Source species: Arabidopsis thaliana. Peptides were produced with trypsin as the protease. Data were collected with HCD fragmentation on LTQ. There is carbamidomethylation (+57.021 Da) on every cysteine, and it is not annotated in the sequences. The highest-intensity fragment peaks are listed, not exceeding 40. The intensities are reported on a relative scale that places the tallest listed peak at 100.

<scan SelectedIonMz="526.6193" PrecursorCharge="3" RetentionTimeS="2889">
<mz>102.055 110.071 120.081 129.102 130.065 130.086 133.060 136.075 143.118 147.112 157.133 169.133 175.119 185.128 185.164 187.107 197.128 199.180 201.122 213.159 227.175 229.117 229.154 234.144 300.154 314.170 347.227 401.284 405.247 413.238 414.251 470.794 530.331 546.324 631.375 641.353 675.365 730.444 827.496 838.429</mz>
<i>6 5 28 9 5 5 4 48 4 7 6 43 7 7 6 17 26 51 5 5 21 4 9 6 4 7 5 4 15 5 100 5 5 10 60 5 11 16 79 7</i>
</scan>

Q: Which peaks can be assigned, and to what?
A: 147.11 [y1+], 234.14 [y2+], 347.23 [y3+], 546.32 [y5+], 675.37 [y6+], 838.43 [y7+], 185.13 [b2+], 314.17 [b3+], 413.24 [b4+], 641.35 [b6+], 129.10 [y1-H2O+], 130.09 [y1-NH3+], 157.13 [a2+], 102.06 [Imm-E], 136.08 [Imm-Y]

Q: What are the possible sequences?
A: LAEVLDVYEAQLSK
Certainty: 99%

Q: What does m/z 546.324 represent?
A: The signal at m/z 546.324 corresponds to y5+, namely the last 5 residues (AQLSK), charge 1+.

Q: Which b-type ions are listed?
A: b2, b3, b4 and b6.